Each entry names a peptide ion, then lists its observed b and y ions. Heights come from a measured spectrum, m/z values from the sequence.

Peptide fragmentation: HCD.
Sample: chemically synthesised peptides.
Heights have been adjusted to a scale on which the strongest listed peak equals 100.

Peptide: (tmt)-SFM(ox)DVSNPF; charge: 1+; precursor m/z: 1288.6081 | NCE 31
'263.139','12' <y2>
'317.202','23' <b1>
'464.271','23' <b2>
'611.306','11' <b3>
'726.333','100' <b4>
'825.401','49' <b5>
'912.433','35' <b6>
'1026.476','82' <b7>
'1123.529','5' <b8>

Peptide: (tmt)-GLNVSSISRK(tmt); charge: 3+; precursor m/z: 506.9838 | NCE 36
'287.192','16' <b1>
'310.208','3' <y3++>
'366.750','3' <y4++>
'376.276','78' <y1>
'400.276','19' <b2>
'410.266','6' <y5++>
'453.782','6' <y6++>
'503.316','6' <y7++>
'514.319','100' <b3>
'560.338','16' <y8++>
'572.338','19' <b9++>
'613.387','34' <b4>
'616.880','6' <y9++>
'619.409','3' <y3>
'700.419','19' <b5>
'787.451','31' <b6>
'819.525','6' <y5>
'900.535','6' <b7>
'906.557','6' <y6>
'987.567','3' <b8>

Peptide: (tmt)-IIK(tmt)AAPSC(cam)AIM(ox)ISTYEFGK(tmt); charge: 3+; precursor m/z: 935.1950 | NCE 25
'433.297','40' <y2>
'478.339','20' <b5++>
'580.366','40' <y3>
'685.915','20' <b9++>
'709.408','40' <y4>
'742.457','60' <b10++>
'815.975','80' <b11++>
'872.517','100' <b12++>
'916.033','40' <b13++>
'966.557','20' <b14++>
'973.519','40' <y6>
'1060.551','60' <y7>
'1112.610','40' <b16++>
'1173.635','20' <y8>